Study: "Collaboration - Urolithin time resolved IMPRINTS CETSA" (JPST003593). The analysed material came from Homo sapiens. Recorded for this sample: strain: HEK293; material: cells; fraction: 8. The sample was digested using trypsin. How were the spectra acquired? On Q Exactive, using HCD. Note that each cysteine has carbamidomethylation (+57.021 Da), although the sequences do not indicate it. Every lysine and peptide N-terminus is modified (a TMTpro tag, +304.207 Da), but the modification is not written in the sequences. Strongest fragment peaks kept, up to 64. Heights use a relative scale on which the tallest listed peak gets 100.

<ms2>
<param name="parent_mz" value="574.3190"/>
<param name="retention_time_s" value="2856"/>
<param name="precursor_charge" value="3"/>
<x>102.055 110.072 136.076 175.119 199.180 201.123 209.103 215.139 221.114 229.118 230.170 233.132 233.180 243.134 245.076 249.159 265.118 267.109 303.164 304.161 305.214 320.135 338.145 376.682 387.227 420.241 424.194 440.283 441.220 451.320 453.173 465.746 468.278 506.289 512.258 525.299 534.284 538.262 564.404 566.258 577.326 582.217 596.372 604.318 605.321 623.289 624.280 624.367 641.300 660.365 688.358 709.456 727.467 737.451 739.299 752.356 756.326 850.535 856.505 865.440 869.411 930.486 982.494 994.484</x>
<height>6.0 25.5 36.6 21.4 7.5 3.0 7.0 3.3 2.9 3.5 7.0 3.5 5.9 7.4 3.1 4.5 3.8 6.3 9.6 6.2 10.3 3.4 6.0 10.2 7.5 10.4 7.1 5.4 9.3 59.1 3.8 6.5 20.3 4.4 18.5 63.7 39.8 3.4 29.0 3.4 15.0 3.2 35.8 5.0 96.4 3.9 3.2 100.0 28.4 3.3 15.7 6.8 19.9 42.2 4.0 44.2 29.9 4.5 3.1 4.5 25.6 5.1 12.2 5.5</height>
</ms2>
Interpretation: DNAM(ox)LEYLK
Certainty: 0.99
Competing matches: none
Modifications: oxidation on M4
Molecular formula: C64[13C]14H127N13[15N]4O23S
Calculated monoisotopic mass: 1719.9363 Da
Mass error: -0.6 ppm
Intensity explained: 41%
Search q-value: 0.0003
Protein match: Ezrin (EZR, P15311)
Taxon: Homo sapiens
Order not fixed by the main ion series: none
Marked peaks:
  451.320 y1+
  564.404 y2+
  727.467 y3+
  856.505 y4+
  420.241 b1+
  534.284 b2+
  605.321 b3+
  752.356 b4+
  865.440 b5+
  994.484 b6+
  709.456 y3-H2O+
  688.358 b4-CH4SO+
  930.486 b6-CH4SO+
  506.289 a2+
  577.326 a3+
  102.055 imm E
  136.076 imm Y
  305.214 intact tag